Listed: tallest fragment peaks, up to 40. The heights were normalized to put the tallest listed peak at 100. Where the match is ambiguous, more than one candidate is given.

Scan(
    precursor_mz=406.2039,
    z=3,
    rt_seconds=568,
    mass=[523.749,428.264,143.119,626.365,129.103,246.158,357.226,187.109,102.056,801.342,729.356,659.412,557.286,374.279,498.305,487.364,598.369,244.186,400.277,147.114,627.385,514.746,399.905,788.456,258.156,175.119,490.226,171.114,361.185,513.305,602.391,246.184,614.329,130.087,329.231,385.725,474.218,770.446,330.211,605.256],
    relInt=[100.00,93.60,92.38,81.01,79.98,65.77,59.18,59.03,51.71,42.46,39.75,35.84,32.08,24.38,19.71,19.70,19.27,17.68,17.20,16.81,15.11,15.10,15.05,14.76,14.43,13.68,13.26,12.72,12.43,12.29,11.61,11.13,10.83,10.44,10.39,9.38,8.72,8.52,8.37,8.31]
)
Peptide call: GIVRDADEDAR
ID confidence: confident
Calculated mass: 1215.5844 Da
Precursor mass error: +4.5 ppm
Matched intensity: 33%
Protein match: DUF4276 family protein (GFC01_00430, A0A6N7IN56)
Precursor neutral mass: 1215.590 Da
Peptide ends: one end was not made by the enzyme
Order not shown by the fragments: G1-I2, R4-A6
Ions assigned:
* 102.056 = immonium E
* 143.119 = a2
* 171.114 = b2
* 175.119 = y1
* 246.158 = y2
* 361.185 = y3
* 474.218 = y8^2+
* 490.226 = y4
* 514.746 = y9-H2O^2+
* 523.749 = y9^2+
* 605.256 = y5

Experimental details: Biological source: Desulfofundulus sp. TPOSR. Sample conditions: strain: TPOSR (DSM 110707); genome: GCF_011393055.1; material: cells; time: mid-exponential phase. The protease used was trypsin. Spectra were acquired by HCD fragmentation; the instrument was Orbitrap Exploris 480.